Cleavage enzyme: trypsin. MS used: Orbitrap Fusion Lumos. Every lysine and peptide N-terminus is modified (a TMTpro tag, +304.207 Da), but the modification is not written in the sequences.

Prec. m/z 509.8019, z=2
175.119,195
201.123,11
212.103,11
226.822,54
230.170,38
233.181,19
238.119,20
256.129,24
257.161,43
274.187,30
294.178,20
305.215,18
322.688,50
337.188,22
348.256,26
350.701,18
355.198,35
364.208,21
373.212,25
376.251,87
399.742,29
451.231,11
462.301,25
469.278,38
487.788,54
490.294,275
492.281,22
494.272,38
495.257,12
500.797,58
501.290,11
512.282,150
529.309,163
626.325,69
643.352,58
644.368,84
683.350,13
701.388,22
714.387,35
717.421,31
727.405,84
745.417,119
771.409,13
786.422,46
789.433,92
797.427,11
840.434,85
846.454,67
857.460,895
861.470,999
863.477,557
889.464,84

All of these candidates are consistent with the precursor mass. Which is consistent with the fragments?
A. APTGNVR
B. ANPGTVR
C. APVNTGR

B: ANPGTVR. Matched b and y ions: 5 for A, 8 for B and 3 for C.

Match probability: 0.99
Labelled peaks:
m/z 490.294: b2
m/z 175.119: y1
m/z 529.309: y5
m/z 512.282: y5-NH3
m/z 745.417: b5
m/z 376.251: b1
m/z 644.368: b4
m/z 727.405: b5-H2O
m/z 626.325: y6-NH3
m/z 643.352: y6
m/z 500.797: p-H2O++
m/z 257.161: y2-NH3
m/z 355.198: PGTV internal
m/z 717.421: a5
m/z 274.187: y2
m/z 348.256: a1
m/z 462.301: a2
m/z 256.129: PGT internal
m/z 238.119: PGT-H2O internal
m/z 305.215: intact tag
m/z 501.290: p-NH3++